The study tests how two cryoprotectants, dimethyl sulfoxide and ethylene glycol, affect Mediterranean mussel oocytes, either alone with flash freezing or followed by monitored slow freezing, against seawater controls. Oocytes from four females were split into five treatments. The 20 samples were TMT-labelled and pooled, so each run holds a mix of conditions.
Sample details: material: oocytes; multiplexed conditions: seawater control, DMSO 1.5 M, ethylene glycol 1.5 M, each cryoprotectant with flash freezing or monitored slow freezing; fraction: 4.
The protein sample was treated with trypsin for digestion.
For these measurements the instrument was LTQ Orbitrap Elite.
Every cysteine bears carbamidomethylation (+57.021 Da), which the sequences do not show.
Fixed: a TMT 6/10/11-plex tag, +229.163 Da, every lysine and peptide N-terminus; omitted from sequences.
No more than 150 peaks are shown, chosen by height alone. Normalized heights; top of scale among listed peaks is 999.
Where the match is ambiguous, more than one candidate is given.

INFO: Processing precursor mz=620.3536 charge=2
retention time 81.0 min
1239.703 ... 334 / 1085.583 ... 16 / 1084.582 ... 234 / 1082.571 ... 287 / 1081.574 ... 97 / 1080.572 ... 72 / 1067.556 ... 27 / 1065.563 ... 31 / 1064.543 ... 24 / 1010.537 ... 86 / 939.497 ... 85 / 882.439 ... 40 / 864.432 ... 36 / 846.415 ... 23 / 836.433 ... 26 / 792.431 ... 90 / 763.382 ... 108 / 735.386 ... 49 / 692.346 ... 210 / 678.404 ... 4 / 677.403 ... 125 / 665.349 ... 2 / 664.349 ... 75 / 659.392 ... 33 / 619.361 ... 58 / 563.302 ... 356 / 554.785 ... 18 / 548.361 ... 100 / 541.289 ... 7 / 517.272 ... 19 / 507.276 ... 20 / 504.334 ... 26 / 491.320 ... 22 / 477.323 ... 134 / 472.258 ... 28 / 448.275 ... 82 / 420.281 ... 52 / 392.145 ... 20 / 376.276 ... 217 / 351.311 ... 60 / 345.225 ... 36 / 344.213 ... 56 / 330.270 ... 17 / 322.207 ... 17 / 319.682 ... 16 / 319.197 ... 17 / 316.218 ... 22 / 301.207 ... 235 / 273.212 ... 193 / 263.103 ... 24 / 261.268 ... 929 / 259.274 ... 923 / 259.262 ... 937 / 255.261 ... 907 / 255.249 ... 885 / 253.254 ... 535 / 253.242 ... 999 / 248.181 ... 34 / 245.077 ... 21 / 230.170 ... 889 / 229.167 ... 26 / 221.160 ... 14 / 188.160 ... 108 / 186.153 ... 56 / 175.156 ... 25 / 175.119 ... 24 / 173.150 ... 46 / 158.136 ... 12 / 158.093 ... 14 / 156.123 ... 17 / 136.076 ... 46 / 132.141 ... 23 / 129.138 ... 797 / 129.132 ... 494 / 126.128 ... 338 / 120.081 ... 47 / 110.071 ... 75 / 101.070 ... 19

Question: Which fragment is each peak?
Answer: Imm-F 120.081, tag reporter 126.128, tag reporter 129.132, tag reporter 129.138, tag ion 230.170, a1 273.212, b1 301.207, y1 376.276, a2 420.281, b2 448.275, y2 477.323, y3 548.361, b3 563.302, y4-H2O 659.392, a4 664.349, a4 M+1 665.349, y4 677.403, y4 M+1 678.404, b4 692.346, a5 735.386, b5 763.382, y5 792.431, a6 836.433, b6-H2O 846.415, b6 864.432, y6 939.497, parent 1239.703

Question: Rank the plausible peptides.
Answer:
  AFDEATK, confident

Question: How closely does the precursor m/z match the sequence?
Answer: Calculation gives m/z 620.3529, hence an error of +1.1 ppm.